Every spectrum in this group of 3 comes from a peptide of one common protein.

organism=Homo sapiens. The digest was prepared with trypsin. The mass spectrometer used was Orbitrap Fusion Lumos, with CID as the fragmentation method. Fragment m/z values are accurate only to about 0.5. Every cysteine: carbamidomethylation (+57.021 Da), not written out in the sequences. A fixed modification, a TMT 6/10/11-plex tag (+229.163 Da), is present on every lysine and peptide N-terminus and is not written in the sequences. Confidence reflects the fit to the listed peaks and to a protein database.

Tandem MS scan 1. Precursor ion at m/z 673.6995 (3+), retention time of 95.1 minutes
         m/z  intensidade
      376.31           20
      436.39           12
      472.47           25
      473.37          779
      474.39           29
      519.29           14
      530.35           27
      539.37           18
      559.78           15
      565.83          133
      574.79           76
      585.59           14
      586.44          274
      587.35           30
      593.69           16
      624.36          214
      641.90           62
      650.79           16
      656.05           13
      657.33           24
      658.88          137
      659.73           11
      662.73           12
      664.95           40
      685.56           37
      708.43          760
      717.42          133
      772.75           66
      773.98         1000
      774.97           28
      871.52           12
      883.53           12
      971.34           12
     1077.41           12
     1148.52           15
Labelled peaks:
| m/z | ion |
|---|---|
| 473.37 | y2 |
| 586.44 | y3 |
| 685.56 | y4 |
| 1148.52 | b8 |
| 574.79 | b8^2 |
| 624.36 | b9^2 |
| 717.42 | b11^2 |
| 773.98 | b12^2 |
| 530.35 | b7-H2O^2 |
| 565.83 | b8-H2O^2 |
| 658.88 | b10-H2O^2 |
| 708.43 | b11-H2O^2 |
| 474.39 | y2 isotope |
| 587.35 | y3 isotope |
Assignment: QEECAETAVSVIPK
Reliability: 0.99
Also possible: none found

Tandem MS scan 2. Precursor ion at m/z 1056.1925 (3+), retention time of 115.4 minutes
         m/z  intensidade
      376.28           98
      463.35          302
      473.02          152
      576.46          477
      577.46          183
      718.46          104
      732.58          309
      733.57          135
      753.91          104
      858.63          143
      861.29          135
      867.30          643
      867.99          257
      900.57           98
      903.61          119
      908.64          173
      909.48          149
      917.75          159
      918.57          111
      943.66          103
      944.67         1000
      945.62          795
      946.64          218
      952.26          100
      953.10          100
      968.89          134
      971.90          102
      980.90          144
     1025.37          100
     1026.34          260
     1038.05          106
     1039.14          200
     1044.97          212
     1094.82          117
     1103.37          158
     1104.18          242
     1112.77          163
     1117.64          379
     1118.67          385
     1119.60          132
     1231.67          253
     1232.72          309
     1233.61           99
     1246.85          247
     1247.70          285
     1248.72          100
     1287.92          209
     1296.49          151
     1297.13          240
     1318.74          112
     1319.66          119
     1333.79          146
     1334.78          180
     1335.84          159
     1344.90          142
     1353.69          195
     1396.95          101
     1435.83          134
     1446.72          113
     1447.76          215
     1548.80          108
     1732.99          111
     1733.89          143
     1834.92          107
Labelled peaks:
| m/z | ion |
|---|---|
| 376.28 | y1 |
| 463.35 | y2 |
| 576.46 | y3 |
| 732.58 | y5 |
| 944.67 | y7 |
| 473.02 | y7^2 |
| 1333.79 | y11 |
| 861.29 | y15^2 |
| 968.89 | y17^2 |
| 903.61 | b6 |
| 1117.64 | b8 |
| 1231.67 | b9 |
| 1446.72 | b11 |
| 1732.99 | b14 |
| 867.30 | b14^2 |
| 917.75 | b15^2 |
| 1296.49 | b23^2 |
| 908.64 | b15-H2O^2 |
| 952.26 | b16-H2O^2 |
| 1246.85 | b22^2 or y10 |
| 1318.74 | b10 or y23^2 |
| 577.46 | y3 isotope |
| 733.57 | y5 isotope |
| 1733.89 | b14 isotope |
Assignment: VDSEENTLNSQTNATSGMNPDGVLSK
Reliability: 0.99
Also possible: none found

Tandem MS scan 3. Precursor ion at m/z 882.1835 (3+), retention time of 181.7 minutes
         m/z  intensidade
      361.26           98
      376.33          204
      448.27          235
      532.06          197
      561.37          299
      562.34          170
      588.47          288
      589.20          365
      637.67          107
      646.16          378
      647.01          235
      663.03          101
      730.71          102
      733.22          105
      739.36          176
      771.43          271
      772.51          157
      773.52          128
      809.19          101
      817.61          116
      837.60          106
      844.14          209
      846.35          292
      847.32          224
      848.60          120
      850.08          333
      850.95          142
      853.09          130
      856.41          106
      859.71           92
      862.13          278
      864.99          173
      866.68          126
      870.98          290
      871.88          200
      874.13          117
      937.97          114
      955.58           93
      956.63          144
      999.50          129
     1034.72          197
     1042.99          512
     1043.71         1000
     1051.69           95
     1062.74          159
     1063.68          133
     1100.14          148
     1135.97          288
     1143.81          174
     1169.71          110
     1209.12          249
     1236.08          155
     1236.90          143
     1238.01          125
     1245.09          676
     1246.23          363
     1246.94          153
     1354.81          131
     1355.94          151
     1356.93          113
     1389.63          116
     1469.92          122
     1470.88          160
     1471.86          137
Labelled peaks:
| m/z | ion |
|---|---|
| 376.33 | y1 |
| 1062.74 | y5 |
| 532.06 | y5^2 |
| 588.47 | y6^2 |
| 646.16 | y7^2 |
| 1042.99 | y16^2 |
| 361.26 | b1 |
| 448.27 | b2 |
| 561.37 | b3 |
| 771.43 | b5 |
| 955.58 | b7 |
| 1354.81 | b12 |
| 1469.92 | b13 |
| 956.63 | b17^2 |
| 1051.69 | b9-H2O |
| 772.51 | b5 isotope |
| 1063.68 | y5 isotope |
Assignment: MSLPLLAGGVADDINTNKK
Reliability: 0.99
Also possible: none found

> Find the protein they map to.
Disks large-associated protein 5 (DLGAP5, Q15398).

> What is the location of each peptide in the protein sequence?
VDSEENTLNSQTNATSGMNPDGVLSK (264-289), QEECAETAVSVIPK (589-602), MSLPLLAGGVADDINTNKK (724-742).

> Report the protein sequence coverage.
59 of 846 residues; coverage 7%.